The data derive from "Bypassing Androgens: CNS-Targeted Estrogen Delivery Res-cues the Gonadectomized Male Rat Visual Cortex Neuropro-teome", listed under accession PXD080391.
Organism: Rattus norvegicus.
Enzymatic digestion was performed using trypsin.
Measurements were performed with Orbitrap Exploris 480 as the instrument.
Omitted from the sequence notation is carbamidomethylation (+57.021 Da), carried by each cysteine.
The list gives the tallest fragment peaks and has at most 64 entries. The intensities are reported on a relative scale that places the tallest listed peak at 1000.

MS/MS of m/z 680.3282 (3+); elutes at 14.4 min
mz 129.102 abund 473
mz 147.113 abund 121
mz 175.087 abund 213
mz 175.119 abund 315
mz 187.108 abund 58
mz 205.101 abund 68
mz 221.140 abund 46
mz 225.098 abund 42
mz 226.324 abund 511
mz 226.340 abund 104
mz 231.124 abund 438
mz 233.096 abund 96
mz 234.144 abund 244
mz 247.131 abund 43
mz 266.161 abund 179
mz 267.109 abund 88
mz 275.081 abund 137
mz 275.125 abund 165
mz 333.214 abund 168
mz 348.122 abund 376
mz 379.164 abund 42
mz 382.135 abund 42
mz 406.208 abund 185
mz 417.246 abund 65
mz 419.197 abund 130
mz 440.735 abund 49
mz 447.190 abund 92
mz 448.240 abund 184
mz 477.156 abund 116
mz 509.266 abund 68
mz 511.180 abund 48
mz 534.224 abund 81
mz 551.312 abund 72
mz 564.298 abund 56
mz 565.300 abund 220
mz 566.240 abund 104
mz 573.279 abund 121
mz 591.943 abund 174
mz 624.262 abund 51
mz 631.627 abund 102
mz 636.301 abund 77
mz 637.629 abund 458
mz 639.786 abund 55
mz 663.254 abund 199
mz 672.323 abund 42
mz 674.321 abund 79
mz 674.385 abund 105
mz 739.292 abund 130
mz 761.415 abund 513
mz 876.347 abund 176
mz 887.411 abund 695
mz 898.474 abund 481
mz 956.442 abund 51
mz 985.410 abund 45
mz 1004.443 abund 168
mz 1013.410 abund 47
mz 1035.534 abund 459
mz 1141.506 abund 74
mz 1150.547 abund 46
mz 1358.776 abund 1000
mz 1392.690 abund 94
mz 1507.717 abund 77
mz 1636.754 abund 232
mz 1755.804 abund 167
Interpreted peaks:
  175.119 y1
  266.161 b2
  382.135 int HED
  417.246 y3
  440.735 y7-H2O^2
  509.266 y8-H2O^2
  511.180 int HEDE
  591.943 y14^3
  637.629 y15^3
  639.786 b10^2
  674.321 parent-H2O^3
  674.385 y5
  761.415 y6
  887.411 y14^2
  898.474 y7
  1004.443 b8
  1035.534 y8
  1141.506 b9
  1392.690 y11
  1507.717 y12
  1636.754 y13
  1755.804 y14-H2O
Hits:
1) KHHEDEIDHHSKEIER (near certain)
Mods: none; Precursor error: +0.5 ppm; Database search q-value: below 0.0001; From protein: ATPase inhibitor, mitochondrial (Atp5if1, Q03344); Protein's organism: Rattus norvegicus; Stretches of unproven order: E6-D8, K12-E13, I14-E15